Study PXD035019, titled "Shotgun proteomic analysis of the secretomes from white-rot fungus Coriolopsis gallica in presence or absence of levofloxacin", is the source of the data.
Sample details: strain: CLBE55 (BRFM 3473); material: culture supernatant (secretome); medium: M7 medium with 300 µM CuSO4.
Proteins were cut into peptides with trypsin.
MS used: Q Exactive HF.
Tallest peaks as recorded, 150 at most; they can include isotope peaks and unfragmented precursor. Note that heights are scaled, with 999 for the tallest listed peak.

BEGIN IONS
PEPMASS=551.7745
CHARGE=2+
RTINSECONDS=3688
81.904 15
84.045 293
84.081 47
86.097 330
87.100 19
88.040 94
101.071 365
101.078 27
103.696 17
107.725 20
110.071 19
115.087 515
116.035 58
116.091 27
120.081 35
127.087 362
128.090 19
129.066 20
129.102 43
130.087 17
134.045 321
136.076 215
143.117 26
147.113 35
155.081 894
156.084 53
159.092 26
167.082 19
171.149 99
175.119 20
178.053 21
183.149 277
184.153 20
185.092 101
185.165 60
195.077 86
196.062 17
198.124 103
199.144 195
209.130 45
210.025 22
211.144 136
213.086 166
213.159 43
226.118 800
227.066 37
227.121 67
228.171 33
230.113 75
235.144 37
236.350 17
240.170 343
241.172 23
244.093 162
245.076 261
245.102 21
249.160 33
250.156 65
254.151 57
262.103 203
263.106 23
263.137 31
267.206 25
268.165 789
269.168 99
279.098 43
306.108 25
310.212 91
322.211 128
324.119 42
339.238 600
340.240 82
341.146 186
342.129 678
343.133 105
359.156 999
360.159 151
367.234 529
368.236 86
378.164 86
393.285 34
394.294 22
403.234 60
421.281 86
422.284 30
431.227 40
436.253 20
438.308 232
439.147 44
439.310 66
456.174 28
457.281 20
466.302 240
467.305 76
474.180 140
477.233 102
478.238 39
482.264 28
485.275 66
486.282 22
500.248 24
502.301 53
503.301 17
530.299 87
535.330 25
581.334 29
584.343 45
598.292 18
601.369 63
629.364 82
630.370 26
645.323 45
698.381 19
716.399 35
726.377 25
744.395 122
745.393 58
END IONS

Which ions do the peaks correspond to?
134.045 is y1 +D; 262.103 is y2 +Q; 359.156 is y3 +P; 474.180 is y4 +D; 155.081 is b2 +GP; 268.165 is b3 +I; 367.234 is b4 +V; 466.302 is b5 +V; 629.364 is b6 +Y; 744.395 is b7 +D; 116.035 is y1-H2O; 244.093 is y2-H2O; 245.076 is y2-NH3; 341.146 is y3-H2O; 342.129 is y3-NH3; 456.174 is y4-H2O; 250.156 is b3-H2O; 726.377 is b7-H2O; 127.087 is a2; 240.170 is a3; 339.238 is a4; 438.308 is a5; 601.369 is a6; 716.399 is a7; 171.149 is int. VV-CO; 183.149 is int. PI-CO; 185.092 is int. DP-CO; 185.165 is int. IV-CO; 198.124 is int. PQ-CO; 199.144 is int. VV; 211.144 is int. PI; 213.086 is int. DP; 213.159 is int. IV; 226.118 is int. PQ; 235.144 is int. VY-CO; 263.137 is int. VY; 279.098 is int. YD; 310.212 is int. PIV; 378.164 is int. VYD; 477.233 is int. VVYD; 84.045 is imm Q-NH3; 86.097 is imm L/I; 88.040 is imm D; 101.071 is imm Q; 136.076 is imm Y; 87.100 is imm L/I M+1; 128.090 is a2 M+1; 156.084 is b2 M+1; 184.153 is int. PI-CO M+1; 227.121 is int. PQ M+1; 241.172 is a3 M+1; 263.106 is y2 M+1; 269.168 is b3 M+1; 340.240 is a4 M+1; 343.133 is y3-NH3 M+1; 360.159 is y3 M+1; 368.236 is b4 M+1; 439.310 is a5 M+1; 467.305 is b5 M+1; 478.238 is int. VVYD M+1; 630.370 is b6 M+1; 745.393 is b7 M+1

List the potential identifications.
GPIVVYDPQD
Confidence: 99%
Close rivals: -

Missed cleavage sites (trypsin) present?
It has none.

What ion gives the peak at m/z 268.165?
The signal at m/z 268.165 corresponds to b3, namely the first 3 residues (GPI), charge 1+.

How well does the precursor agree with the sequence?
Against the calculated m/z of 551.7744, the error is +0.2 ppm.